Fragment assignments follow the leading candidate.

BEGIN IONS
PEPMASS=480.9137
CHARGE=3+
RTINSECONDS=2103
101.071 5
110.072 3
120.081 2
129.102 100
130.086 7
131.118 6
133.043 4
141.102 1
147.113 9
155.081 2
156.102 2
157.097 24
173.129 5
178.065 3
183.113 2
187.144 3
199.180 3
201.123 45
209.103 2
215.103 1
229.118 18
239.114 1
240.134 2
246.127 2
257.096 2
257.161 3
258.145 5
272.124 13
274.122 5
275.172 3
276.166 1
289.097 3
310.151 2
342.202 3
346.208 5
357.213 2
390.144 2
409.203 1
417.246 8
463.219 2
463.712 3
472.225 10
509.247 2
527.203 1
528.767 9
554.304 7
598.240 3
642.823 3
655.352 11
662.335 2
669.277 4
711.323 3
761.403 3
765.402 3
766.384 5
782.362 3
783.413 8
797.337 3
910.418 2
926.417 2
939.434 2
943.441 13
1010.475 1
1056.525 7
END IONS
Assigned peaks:
147.113: y1
275.172: y2
346.208: y3
417.246: y4
554.304: y5
655.352: y6
783.413: y7
943.441: y8
472.225: y8^2+
1056.525: y9
528.767: y9^2+
642.823: y11^2+
157.097: b2
272.124: b3
130.086: y1-NH3
257.161: y2-H2O
258.145: y2-NH3
765.402: y7-H2O
766.384: y7-NH3
926.417: y8-NH3
463.219: y8-H2O^2+
463.712: y8-NH3^2+
129.102: a2
201.123: int(DI-CO)
209.103: int(HA)
215.103: int(VD)
229.118: int(DI)
239.114: int(TH)
246.127: int(LC[Carbamidomethyl]-CO)
274.122: int(LC[Carbamidomethyl])
289.097: int(C[Carbamidomethyl]Q)
310.151: int(THA)
342.202: int(DIL)
390.144: int(C[Carbamidomethyl]QT)
527.203: int(C[Carbamidomethyl]QTH)
101.071: imm Q
110.072: imm H
133.043: imm C(cam)
ID: GVDILC[Carbamidomethyl]QTHAAQK
Probability: 99%
PTMs: carbamidomethylation on C6
Chemical formula: C60H101N19O20S
Matched intensity: 84%
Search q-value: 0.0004
Protein: Bcl-2-like protein 15 (A0A8C4HGK2)
Residues: 78-90
Neutral mass: 1439.719 Da

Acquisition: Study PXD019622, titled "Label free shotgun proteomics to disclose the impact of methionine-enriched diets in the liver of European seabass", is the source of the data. Origin (species): Dicentrarchus labrax. Recorded for this sample: material: liver; time: 85 days of feeding. The peptides result from digestion with trypsin. Instrument: Q Exactive.